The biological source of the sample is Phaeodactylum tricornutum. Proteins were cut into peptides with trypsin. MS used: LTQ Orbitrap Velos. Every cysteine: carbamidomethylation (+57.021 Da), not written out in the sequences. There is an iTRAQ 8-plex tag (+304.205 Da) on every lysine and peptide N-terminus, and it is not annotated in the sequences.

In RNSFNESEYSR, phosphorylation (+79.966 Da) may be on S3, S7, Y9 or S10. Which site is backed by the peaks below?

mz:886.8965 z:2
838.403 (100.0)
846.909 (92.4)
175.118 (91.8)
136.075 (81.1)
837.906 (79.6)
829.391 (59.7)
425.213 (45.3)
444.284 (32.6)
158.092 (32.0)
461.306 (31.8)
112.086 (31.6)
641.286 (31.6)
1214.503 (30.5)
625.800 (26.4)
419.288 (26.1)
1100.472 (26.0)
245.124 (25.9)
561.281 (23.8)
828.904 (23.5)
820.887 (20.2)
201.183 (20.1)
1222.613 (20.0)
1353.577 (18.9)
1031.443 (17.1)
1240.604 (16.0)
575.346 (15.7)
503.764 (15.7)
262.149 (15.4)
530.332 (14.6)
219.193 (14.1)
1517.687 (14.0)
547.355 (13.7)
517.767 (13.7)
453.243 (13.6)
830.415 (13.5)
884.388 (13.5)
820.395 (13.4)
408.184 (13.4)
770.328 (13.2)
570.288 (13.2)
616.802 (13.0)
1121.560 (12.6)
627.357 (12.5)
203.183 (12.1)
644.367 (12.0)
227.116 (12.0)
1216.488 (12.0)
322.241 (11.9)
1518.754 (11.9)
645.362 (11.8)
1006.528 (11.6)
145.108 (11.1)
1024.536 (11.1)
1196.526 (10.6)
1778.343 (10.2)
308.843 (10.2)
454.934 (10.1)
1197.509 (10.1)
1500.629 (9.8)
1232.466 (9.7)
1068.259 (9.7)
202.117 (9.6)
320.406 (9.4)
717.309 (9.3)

It is on S3, making the peptide RNS[Phospho]FNESEYSR. Agreement with y5 at 641.286, y7 at 884.388 and y8 at 1031.443 is found for S3 but not for S7. The assignment to S3 agrees with y3 at 425.213, y5 at 641.286 and y8 at 1031.443, while the assignment to Y9 does not. The observation of y3 at 425.213, y5 at 641.286 and y8 at 1031.443 is consistent with S3 and inconsistent with S10.

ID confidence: secure
Fragment matches: 112.086 (imm. R-NH3), 136.075 (imm. Y), 158.092 (y1-NH3), 175.118 (y1), 245.124 (y2-NH3), 262.149 (y2), 408.184 (y3-NH3), 425.213 (y3), 453.243 (b5-H3PO4++), 461.306 (b1), 517.767 (b6-H3PO4++), 547.355 (a2), 561.281 (b7-H3PO4++), 575.346 (b2), 625.800 (b8-H3PO4++), 641.286 (y5), 644.367 (b3-H3PO4), 770.328 (y6), 837.906 (prec-H3PO4++), 838.403 (prec-H3PO4++ isotope), 884.388 (y7), 1031.443 (y8), 1100.472 (y9-H3PO4), 1121.560 (b7-H3PO4), 1214.503 (y10-H3PO4)